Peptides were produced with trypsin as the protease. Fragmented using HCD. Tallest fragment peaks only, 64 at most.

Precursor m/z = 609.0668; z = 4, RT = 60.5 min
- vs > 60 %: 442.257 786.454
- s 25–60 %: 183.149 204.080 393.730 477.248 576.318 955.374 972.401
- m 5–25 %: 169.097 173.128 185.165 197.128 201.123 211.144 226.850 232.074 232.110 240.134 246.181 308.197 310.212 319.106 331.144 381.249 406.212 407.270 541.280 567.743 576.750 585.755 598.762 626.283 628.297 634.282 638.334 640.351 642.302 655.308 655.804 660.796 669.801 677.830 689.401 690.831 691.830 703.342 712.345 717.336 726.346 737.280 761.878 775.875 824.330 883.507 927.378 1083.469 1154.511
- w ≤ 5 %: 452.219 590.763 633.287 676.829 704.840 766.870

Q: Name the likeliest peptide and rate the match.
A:
- C(+57.02)ASFRDSMKSIVPAPPLVAC(+57.02)VK (prob. 0.99)

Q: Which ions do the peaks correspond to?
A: 169.097: int(PA) | 173.128: int(SI-CO) | 183.149: int(PL-CO) | 197.128: int(VP) | 201.123: int(SI) | 204.080: a2 | 211.144: int(PL) | 232.074: b2 | 246.181: y2 | 308.197: int(PPL) | 310.212: int(IVP) | 319.106: b3 | 331.144: int(VAC(+57.02)) | 381.249: int(IVPA) | 393.730: y7²⁺ | 406.212: y3 | 442.257: y8²⁺ | 477.248: y4 | 541.280: int(PLVAC(+57.02)) | 576.318: y5 | 576.750: b10-H2O²⁺ | 585.755: b10²⁺ | 633.287: b11-H2O²⁺ | 638.334: int(PPLVAC(+57.02)) | 640.351: int(PLVAC(+57.02)V) | 642.302: b11²⁺ | 689.401: y6 | 691.830: b12²⁺ | 766.870: b14-H2O²⁺ | 775.875: b14²⁺ | 786.454: y7 | 824.330: b7 | 883.507: y8 | 927.378: a8 | 955.374: b8 | 1083.469: b9

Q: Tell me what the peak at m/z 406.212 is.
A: mz=406.212; ion=y3; description=the last 3 residues (CVK), charge 1+